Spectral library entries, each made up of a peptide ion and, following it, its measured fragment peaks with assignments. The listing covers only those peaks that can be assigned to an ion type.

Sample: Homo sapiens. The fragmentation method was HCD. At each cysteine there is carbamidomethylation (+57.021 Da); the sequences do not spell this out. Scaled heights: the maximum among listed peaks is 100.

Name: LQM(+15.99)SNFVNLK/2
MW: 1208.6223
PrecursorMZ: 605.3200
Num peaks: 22
120.081 21 Imm-F
129.103 21 y1-H2O
130.087 16 y1-NH3
147.113 28 y1
225.124 57 b2-NH3
235.077 5 int. M(+15.99)S
242.151 78 b2
260.199 20 y2
325.187 5 b3-CH4SO
349.151 5 int. SNF
357.214 20 y3-NH3
361.187 7 a3
374.242 67 y3
473.310 39 y4
496.191 7 int. M(+15.99)SNF
539.772 31 y9-H2O 2+
620.377 33 y5
734.418 20 y6
821.459 60 y7
904.492 100 y8-CH4SO
968.489 74 y8
1079.531 6 y9-NH3
Probability: 99%

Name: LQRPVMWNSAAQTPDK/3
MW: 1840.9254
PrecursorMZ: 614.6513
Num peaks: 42
129.103 6 y1-H2O
147.113 14 y1
159.092 73 Imm-W
169.134 8 int. PV-CO
197.129 10 int. PV
202.083 7 int. NS
213.087 5 int. PD
242.150 7 b2
262.140 8 y2
290.132 6 int. MW-CO
301.130 8 int. WN
318.127 8 int. MW
341.183 5 y3-H2O
359.193 60 y3
398.252 18 b3
456.250 20 b7 2+
460.240 27 y4
513.275 13 b8 2+
547.781 9 b9-H2O 2+
550.263 5 y10-H2O 2+
556.789 7 b9 2+
566.376 11 a5
570.290 8 y5-H2O
583.305 5 b10-H2O 2+
588.301 17 y5
594.375 41 b5
659.338 72 y6
697.421 17 a6
725.414 100 b6
730.375 49 y7
799.396 6 y8-H2O
800.898 5 y14 2+
801.405 8 y14 2+ 13C
817.406 59 y8
883.497 15 a7
911.493 32 b7
913.448 13 y9-H2O
914.425 17 y9-NH3
931.450 34 y9
1025.534 14 b8
1100.498 6 y10-NH3
1117.530 7 y10
Probability: 99%

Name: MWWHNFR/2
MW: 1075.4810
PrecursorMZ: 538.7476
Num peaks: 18
104.053 44 Imm-M
110.072 33 Imm-H
120.081 10 Imm-F
159.092 69 Imm-W
175.119 23 y1
287.148 9 y4 2+
290.132 73 a2
318.126 24 b2
322.189 7 y2
324.147 21 int. WH
371.676 23 y5-NH3 2+
380.188 14 y5 2+
436.231 29 y3
556.269 11 y4-NH3
573.288 62 y4
742.330 8 y5-NH3
759.368 100 y5
945.443 11 y6
Probability: 99%

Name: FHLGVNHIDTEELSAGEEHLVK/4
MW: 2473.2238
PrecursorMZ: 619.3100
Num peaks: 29
110.072 38 Imm-H
120.081 43 Imm-F
129.103 22 y1-H2O
130.087 16 y1-NH3
147.113 23 y1
201.124 9 int. LS
223.155 4 int. HL-CO
231.097 6 int. TE
241.083 8 int. EE-H2O
246.182 12 y2
251.151 17 int. HL
257.141 13 a2
259.093 8 int. EE
285.135 100 b2
359.266 9 y3
360.140 7 int. TEE
398.221 32 b3
453.176 7 int. GEEH
496.329 16 y4
623.302 8 b11-H2O 2+
625.368 19 y5
668.352 7 b6
696.836 10 b12 2+
754.411 8 y6
805.414 9 b7
811.433 63 y7
882.471 29 y8
969.504 34 y9
1033.521 9 b9
Probability: 90%

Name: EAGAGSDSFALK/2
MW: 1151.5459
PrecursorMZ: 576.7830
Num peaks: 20
102.055 35 a1
120.081 61 Imm-F
129.103 100 y1-H2O
130.087 60 y1-NH3
147.113 95 y1
173.092 94 a2
183.077 80 b2-H2O
201.086 22 b2
240.098 21 b3-H2O
258.109 17 b3
260.197 27 y2
311.135 33 b4-H2O
331.233 27 y3
403.706 13 y8-H2O 2+
565.333 30 y5
680.363 22 y6
767.392 33 y7
806.397 17 y8-H2O
824.415 98 y8
952.477 36 y10
Probability: 99%

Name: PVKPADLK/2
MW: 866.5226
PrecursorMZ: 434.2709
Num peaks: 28
129.103 94 y1-H2O
130.087 13 y1-NH3
147.114 33 y1
169.098 2 int. PA
169.135 89 a2
197.130 38 b2
228.172 9 int. VK
238.157 2 b5-H2O 2+
242.188 11 y2-H2O
243.172 2 y2-NH3
260.199 100 y2
284.126 26 int. PAD
304.676 2 b6 2+
325.226 15 b3
327.697 2 y6-NH3 2+
336.210 5 y6 2+
385.746 2 y7 2+
397.211 17 int. PADL
412.222 25 int. KPAD
425.267 2 p-H2O 2+
446.269 3 y4
525.308 15 y5-H2O
543.318 97 y5
608.345 48 b6
653.404 12 y6-H2O
671.413 79 y6
721.430 7 b7
770.482 24 y7
Probability: 99%